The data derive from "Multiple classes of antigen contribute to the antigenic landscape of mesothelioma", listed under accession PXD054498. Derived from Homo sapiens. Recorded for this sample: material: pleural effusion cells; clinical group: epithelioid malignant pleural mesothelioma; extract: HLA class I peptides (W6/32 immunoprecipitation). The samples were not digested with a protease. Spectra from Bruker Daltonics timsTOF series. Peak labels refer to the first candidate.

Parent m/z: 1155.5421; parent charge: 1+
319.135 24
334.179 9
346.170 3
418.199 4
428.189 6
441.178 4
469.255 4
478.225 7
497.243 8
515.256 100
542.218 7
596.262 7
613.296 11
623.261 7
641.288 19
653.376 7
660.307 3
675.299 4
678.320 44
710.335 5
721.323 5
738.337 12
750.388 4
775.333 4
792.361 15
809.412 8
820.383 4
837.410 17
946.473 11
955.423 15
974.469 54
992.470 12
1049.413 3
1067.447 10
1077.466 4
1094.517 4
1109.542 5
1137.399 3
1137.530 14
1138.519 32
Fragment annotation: [(319.14, "y2"), (334.18, "internal PVH"), (418.20, "y3"), (441.18, "internal YNY"), (478.23, "b4"), (497.24, "y4-18"), (515.26, "y4"), (542.22, "internal TYNY"), (613.30, "a5"), (641.29, "b5"), (678.32, "y5"), (710.34, "a6"), (721.32, "b6-17"), (738.34, "b6"), (775.33, "y6-17"), (792.36, "y6"), (809.41, "a7"), (820.38, "b7-17"), (837.41, "b7"), (946.47, "a8"), (955.42, "y7"), (974.47, "b8"), (1137.53, "prec-18"), (1138.52, "prec-17")]
Top hit: VTYNYPVHY (secure, 99%)
Molecular formula: C56H74N12O15 | Theoretical neutral mass: 1154.5397 Da | From protein: Cell cycle control protein 50A (TMEM30A, Q9NV96) | Observed mass: 1154.535 Da